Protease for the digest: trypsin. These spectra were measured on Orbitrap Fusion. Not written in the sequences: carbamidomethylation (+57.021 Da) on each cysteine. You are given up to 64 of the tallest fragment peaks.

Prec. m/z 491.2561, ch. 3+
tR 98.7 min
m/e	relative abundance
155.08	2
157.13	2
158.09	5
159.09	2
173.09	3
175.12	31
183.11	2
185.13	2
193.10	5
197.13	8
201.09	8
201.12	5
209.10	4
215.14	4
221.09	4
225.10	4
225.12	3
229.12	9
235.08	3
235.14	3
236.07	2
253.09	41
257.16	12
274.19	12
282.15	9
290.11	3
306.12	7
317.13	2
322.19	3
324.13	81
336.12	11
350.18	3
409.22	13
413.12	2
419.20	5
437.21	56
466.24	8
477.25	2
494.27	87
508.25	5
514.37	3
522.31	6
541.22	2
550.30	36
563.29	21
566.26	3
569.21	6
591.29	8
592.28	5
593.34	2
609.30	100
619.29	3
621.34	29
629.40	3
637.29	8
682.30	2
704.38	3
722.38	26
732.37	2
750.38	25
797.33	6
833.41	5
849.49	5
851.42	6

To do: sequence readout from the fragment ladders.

Since the precursor at m/z 491.2561 has charge 3+, its neutral mass is 1470.746 Da.

Start at 19.018 (water plus a proton) and follow the y series from the C-terminus:
y1 175.12: +156.10 = R
y2 274.19: +99.07 = V
y4 494.27: +220.08 = a gap (could be G + Y, in either order)
y5 609.30: +115.03 = D
y6 722.38: +113.08 = L/I
y7 851.42: +129.04 = E
From the end of the y ladder to the whole peptide (MH+): 620.33 = a stretch of undetermined residues

b series read N-terminus first; origin at a proton (1.007):
b2 253.09: +252.08 = a gap (could be D + H, in either order)
b3 324.13: +71.04 = A
b4 437.21: +113.08 = L/I
b5 550.30: +113.09 = L/I
b6 621.34: +71.04 = A
b7 750.38: +129.04 = E

Partial sequence: <252.08>ALLAELD<220.08>VR. Read L as L or I.

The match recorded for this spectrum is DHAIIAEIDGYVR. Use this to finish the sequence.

DH accounts for the 252.08 gap (calc. 252.086).
GY accounts for the 220.08 gap (calc. 220.085).
Peptide mass: 1470.747 Da (calculated).

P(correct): 99%
Fragment ions: 175.12 = y1+, 274.19 = y2+, 494.27 = y4+, 609.30 = y5+, 722.38 = y6+, 851.42 = y7+, 253.09 = b2+, 324.13 = b3+, 437.21 = b4+, 550.30 = b5+, 621.34 = b6+, 750.38 = b7+, 158.09 = y1-NH3+, 257.16 = y2-NH3+, 477.25 = y4-NH3+, 591.29 = y5-H2O+, 704.38 = y6-H2O+, 833.41 = y7-H2O+, 235.08 = b2-H2O+, 306.12 = b3-H2O+, 419.20 = b4-H2O+, 732.37 = b7-H2O+, 225.10 = a2+, 409.22 = a4+, 522.31 = a5+, 593.34 = a6+, 157.13 = internal-AI-CO, 173.09 = internal-AE-CO, 185.13 = internal-AI, 193.10 = internal-GY-CO, 201.09 = internal-AE, 201.12 = internal-ID-CO, 209.10 = internal-HA, 221.09 = internal-GY, 229.12 = internal-ID, 322.19 = internal-HAI, 336.12 = internal-DGY